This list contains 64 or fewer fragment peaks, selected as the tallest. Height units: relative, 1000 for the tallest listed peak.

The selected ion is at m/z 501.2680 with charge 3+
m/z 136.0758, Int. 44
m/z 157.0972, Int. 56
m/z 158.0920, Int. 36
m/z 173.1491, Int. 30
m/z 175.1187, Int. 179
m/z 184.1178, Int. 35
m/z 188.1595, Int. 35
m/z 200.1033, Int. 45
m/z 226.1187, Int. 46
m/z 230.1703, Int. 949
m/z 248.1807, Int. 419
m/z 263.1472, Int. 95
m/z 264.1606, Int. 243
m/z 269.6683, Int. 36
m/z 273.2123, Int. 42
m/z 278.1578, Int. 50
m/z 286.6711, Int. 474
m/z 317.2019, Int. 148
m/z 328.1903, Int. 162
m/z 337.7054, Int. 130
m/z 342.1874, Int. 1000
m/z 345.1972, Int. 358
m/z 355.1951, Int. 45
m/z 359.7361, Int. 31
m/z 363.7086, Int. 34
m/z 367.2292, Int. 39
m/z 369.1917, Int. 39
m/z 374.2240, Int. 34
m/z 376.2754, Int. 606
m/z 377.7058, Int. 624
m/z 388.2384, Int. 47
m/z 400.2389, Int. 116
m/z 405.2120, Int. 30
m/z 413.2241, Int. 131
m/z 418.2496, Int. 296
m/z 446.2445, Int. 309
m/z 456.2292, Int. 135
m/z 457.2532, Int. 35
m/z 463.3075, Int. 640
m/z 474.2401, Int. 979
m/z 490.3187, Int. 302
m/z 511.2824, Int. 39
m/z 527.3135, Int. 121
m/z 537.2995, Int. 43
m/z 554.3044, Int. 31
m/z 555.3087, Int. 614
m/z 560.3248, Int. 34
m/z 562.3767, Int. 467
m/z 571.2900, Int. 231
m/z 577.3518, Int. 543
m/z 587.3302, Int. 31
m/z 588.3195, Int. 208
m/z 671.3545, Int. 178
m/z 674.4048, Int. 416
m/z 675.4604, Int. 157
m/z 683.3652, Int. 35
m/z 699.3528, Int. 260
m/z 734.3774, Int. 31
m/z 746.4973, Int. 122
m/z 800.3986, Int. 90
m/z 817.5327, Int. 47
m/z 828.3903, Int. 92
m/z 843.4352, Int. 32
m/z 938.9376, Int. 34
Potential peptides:
  [+229.1629]-DEPQEPSNK[+229.1629] (prob. 99%)
Chemical formula: C58[13C]8H106N14[15N]2O23; Error: -0.3 ppm; Intensity explained: 45%; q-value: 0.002; Protein match: Nucleoprotein TPR (TPR, P12270); Protein positions: 1629-1637; Protein's organism: Homo sapiens; Order not shown by the fragments: none
Ions assigned:
230.1703 → tag ion
317.2019 → a1
337.7054 → y4(2+)
345.1972 → b1
376.2754 → y1
446.2445 → a2
456.2292 → b2-H2O
457.2532 → y6-H2O(2+)
474.2401 → b2
490.3187 → y2
560.3248 → y3-NH3
571.2900 → b3
577.3518 → y3
671.3545 → a4
674.4048 → y4
699.3528 → b4
800.3986 → a5
828.3903 → b5
Further peaks fit a co-eluting peptide: [+229.1629]-STHQAAIVSK[+229.1629] [z=3] - b2 418.2496, y2 463.3075, b3 555.3087, y3 562.3767, y4 675.4604, b4 683.3652, y5 746.4973, y6 817.5327

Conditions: The sample was prepared from Homo sapiens. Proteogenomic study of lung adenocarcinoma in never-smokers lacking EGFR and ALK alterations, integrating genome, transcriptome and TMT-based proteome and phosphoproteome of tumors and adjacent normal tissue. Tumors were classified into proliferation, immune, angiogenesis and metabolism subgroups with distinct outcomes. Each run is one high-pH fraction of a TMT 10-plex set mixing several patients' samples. Sample details: material: lung tissue; clinical group: never-smoker lung adenocarcinoma without EGFR or ALK alteration; extract: tryptic peptides, high-pH reversed-phase fraction, global proteome; fraction: 3. Digestion was done with trypsin. Peptides were fragmented with HCD and the spectra were recorded on Q Exactive.